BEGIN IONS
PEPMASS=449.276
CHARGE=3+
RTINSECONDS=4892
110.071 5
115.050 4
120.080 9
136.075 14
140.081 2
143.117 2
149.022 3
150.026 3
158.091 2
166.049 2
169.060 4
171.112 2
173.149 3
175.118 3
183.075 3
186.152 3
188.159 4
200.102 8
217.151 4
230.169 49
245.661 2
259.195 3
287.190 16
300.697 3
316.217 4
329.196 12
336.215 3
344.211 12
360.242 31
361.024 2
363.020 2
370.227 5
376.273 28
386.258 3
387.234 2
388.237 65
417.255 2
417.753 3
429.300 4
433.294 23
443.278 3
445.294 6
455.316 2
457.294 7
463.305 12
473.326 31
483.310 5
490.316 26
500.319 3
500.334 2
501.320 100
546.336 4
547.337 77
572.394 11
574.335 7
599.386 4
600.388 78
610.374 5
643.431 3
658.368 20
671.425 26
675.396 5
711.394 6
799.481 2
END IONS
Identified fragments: 115.05 = internal GG | 143.12 = internal VA-CO | 171.11 = internal VA | 200.10 = internal AQ | 217.15 = y2²⁺ | 230.17 = tag ion | 245.66 = y3²⁺ | 259.20 = a1 | 287.19 = b1 | 360.24 = a2 | 370.23 = b2-H2O | 376.27 = y1 | 388.24 = b2 | 433.29 = y2 | 473.33 = a3 | 483.31 = b3-H2O | 490.32 = y3 | 501.32 = b3 | 547.34 = y4 | 572.39 = a4 | 600.39 = b4 | 643.43 = a5 | 658.37 = y5-NH3 | 671.43 = b5 | 675.40 = y5 | 799.48 = b6
ID: [+229.1629]-GTIVAQGGGK[+229.1629]
Match confidence: confident
Backbone bonds with an ion: 9 of 9
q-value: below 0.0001

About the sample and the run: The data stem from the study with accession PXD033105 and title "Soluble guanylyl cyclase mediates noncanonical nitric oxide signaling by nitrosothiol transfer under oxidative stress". Species in the dataset: Mus musculus and Rattus norvegicus. Proteins were subjected to digestion with trypsin. Instrument: Q Exactive HF.